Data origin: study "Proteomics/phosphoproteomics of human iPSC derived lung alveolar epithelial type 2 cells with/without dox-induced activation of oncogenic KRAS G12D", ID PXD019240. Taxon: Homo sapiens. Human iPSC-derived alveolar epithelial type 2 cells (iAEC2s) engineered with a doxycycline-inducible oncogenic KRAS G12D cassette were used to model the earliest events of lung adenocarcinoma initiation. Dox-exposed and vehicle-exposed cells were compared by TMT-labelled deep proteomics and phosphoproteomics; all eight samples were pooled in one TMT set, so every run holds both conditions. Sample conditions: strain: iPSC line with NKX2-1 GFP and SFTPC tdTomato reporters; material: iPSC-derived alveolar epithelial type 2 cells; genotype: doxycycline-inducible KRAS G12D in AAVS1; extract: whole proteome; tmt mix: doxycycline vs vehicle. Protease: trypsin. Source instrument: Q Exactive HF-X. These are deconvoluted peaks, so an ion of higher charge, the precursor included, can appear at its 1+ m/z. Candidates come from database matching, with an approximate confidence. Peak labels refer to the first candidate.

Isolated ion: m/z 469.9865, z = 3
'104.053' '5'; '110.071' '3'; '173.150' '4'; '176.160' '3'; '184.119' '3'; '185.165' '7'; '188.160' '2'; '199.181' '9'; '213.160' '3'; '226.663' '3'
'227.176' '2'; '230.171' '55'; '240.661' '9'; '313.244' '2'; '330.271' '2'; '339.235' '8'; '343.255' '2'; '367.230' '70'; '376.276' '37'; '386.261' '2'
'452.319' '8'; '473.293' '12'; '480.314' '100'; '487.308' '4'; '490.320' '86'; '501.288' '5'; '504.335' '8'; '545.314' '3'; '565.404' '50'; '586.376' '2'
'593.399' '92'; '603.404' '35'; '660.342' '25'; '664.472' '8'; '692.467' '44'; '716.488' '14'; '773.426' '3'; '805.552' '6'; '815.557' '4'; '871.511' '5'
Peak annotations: y1+ 376.276, y2+ 490.320, y3+ 603.404, y4+ 716.488, y5+ 815.557, b1+ 367.230, b1++ 184.119, b2+ 480.314, b2++ 240.661, b3+ 593.399, b4+ 692.467, b5+ 805.552, y2-NH3+ 473.293, y3-NH3+ 586.376, a1+ 339.235, a2+ 452.319, a3+ 565.404, a4+ 664.472, internal-IV-CO 185.165, internal-LI-CO 199.181, internal-IV 213.160, internal-LI 227.176, Imm-H 110.071, intact tag 230.171
Candidate: (+229.16)-HLIVLINK(+229.16)
Certainty: almost certain, 99%
Lower-ranked matches: n/a
Formula: C61[13C]8H120N14[15N]2O14
Mass error: -0.2 ppm
Explained intensity: 89%
Bonds covered: 7 of 7
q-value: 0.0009
Neutral mass: 1406.938 Da
Order taken from the database: none